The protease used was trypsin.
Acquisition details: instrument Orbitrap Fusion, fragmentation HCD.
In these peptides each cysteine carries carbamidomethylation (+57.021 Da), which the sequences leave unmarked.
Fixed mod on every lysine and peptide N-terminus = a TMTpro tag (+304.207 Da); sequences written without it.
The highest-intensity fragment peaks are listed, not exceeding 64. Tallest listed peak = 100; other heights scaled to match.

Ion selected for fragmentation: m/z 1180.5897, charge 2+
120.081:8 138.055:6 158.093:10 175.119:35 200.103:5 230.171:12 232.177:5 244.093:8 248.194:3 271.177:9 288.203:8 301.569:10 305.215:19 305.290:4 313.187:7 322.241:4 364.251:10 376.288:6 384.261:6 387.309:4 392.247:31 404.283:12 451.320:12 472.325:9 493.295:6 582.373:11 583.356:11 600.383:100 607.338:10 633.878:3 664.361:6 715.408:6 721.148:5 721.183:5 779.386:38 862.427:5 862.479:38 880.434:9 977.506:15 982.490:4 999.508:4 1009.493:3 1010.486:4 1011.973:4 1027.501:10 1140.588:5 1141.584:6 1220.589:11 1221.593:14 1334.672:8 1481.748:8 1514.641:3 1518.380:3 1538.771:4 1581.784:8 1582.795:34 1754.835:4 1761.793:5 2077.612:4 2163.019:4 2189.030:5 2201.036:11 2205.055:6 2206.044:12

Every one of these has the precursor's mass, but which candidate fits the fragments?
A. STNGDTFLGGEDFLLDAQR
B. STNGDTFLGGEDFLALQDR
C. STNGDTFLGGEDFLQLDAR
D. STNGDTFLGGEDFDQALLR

STNGDTFLGGEDFDQALLR, choice D. For the b and y ions, the match counts are 14 for A, 14 for B, 14 for C and 17 for D.

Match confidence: high
Labelled peaks:
y1 +R	175.119
y2 +L	288.203
y4 +AL	472.325
y5 +Q	600.383
y6 +D	715.408
y7 +F	862.479
y8 +D	977.506
y11 +GGE	1220.589
y14 +TFL	1581.784
b1 +S	392.247
b2 +T	493.295
b3 +N	607.338
b4 +G	664.361
b5 +D	779.386
b6 +T	880.434
b7 +F	1027.501
b8 +L	1140.588
y1-NH3	158.093
y2-NH3	271.177
y3-NH3	384.261
y5-NH3	583.356
b6-H2O	862.427
b7-H2O	1009.493
a1	364.251
a7	999.508
int QA	200.103
int DQ	244.093
int QAL	313.187
Imm-F	120.081
whole tag	305.215
b8 M+1	1141.584
y11 M+1	1221.593